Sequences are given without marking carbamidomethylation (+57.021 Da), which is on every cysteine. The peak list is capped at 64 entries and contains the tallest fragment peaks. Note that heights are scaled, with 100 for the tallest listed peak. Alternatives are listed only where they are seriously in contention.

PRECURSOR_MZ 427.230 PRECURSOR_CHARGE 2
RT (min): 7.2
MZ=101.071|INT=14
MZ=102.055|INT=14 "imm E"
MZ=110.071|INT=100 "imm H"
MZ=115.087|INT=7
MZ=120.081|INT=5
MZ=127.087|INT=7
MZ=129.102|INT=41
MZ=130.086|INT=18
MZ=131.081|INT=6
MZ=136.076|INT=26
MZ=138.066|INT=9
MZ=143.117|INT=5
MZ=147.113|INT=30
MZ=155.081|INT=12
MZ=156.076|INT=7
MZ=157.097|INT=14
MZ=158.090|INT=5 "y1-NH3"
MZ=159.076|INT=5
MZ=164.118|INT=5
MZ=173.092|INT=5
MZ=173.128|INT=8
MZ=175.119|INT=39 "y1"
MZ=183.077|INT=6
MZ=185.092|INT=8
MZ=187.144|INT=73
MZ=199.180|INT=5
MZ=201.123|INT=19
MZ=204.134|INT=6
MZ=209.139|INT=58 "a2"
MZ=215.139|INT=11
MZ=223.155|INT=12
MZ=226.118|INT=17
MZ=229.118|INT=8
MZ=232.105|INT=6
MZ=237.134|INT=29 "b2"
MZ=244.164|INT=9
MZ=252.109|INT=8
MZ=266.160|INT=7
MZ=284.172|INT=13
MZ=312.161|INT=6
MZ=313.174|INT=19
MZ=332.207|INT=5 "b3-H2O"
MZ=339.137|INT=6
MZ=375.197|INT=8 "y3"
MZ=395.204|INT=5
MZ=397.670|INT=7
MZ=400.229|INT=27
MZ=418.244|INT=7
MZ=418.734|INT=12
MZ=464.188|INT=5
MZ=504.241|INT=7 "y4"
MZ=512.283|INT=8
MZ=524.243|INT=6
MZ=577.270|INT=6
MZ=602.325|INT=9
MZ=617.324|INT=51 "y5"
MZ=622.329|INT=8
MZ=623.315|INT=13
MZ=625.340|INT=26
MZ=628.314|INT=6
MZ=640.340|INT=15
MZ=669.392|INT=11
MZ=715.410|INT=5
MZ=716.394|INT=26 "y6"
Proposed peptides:
1. HVIEAER (0.98)
Formula: C36H60N12O12 | Matched intensity: 35% | Cleavages seen: 5 of 6 | Neutral mass: 852.445 Da

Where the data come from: The origin of the sample is Arabidopsis thaliana. Recorded for this sample: material: anthers; time: flower stage 12-15; genotype: QQS overexpression (35S:QQS-Flag); extract: anti-FLAG immunoprecipitation. The proteins were cleaved with trypsin. Measured on LTQ (HCD).